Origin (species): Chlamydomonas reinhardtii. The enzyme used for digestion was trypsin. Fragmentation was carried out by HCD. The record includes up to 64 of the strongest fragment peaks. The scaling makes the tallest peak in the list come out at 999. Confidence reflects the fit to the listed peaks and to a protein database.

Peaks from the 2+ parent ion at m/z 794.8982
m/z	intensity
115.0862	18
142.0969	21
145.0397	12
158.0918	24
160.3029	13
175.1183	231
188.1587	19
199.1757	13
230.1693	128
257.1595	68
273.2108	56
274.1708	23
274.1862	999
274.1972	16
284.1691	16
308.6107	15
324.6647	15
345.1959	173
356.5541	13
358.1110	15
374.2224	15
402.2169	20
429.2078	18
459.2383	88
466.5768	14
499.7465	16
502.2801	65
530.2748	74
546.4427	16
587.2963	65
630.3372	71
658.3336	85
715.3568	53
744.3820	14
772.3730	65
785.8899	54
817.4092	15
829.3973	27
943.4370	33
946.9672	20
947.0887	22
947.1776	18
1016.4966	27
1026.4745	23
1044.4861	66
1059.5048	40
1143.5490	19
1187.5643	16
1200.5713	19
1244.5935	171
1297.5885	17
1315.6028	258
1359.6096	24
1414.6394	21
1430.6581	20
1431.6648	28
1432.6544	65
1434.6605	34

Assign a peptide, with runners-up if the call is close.
(+229.16)-DGGAGAGGGGGTVGDVR
Certainty: 99%

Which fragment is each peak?
- y1-NH3, 158.0918
- y1, 175.1183
- tag ion, 230.1693
- y2-NH3, 257.1595
- y2, 274.1862
- b1, 345.1959
- a2, 374.2224
- b2, 402.2169
- y4-NH3, 429.2078
- b3, 459.2383
- a4, 502.2801
- b4, 530.2748
- b5, 587.2963
- a6, 630.3372
- b6, 658.3336
- b7, 715.3568
- a8, 744.3820
- b8, 772.3730
- parent-H2O^2, 785.8899
- y9, 817.4092
- b9, 829.3973
- b11, 943.4370
- a12, 1016.4966
- b12-H2O, 1026.4745
- b12, 1044.4861
- y13, 1059.5048
- b13, 1143.5490
- y15, 1187.5643
- b14, 1200.5713
- y16, 1244.5935
- b15-H2O, 1297.5885
- b15, 1315.6028

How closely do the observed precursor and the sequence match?
With a calculated m/z of 794.8975, the error comes to +0.9 ppm.

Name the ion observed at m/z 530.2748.
At m/z 530.2748: b4, corresponding to the first 4 residues (DGGA), charge 1+.

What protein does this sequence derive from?
3-oxo-5-alpha-steroid 4-dehydrogenase C-terminal domain-containing protein (CHLRE_14g627950v5, A0A2K3CYJ0), residues 290 to 306.

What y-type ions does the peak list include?
y1, y2, y9, y13, y15 and y16.